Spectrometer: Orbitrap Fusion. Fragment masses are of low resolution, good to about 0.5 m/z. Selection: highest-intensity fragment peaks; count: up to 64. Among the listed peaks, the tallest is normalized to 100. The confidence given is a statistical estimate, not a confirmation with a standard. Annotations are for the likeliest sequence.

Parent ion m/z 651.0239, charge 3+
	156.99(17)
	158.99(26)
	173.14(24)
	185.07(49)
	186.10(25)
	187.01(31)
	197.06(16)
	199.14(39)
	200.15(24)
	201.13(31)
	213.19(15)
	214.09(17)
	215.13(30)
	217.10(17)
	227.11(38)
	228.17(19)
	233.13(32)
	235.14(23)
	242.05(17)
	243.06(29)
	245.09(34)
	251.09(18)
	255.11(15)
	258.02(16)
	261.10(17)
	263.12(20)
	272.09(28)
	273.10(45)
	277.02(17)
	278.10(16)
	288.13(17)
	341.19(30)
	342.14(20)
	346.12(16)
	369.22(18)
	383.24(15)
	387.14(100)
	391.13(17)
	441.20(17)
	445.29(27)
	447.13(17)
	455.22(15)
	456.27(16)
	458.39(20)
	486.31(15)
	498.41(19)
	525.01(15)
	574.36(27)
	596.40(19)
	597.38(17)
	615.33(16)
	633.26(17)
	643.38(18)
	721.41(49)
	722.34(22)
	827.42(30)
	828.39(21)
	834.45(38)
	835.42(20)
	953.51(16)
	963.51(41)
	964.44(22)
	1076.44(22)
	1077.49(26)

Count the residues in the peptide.
Residue count: 16.

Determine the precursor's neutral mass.
That works out to 1950.050 Da: (m/z − 1.00728) × 3.

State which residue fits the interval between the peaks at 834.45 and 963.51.
Peak-to-peak difference 129.06; matches glutamate (E), residue mass 129.04.

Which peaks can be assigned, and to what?
185.07 y1, 445.29 y3, 574.36 y4, 721.41 y5, 834.45 y6, 963.51 y7, 391.13 b3, 827.42 b14(2+), 261.10 b2-NH3, 722.34 y5 iso1, 835.42 y6 iso1, 964.44 y7 iso1

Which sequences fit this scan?
YNLLNSAVIELFEFIR(+10.01) (0.99)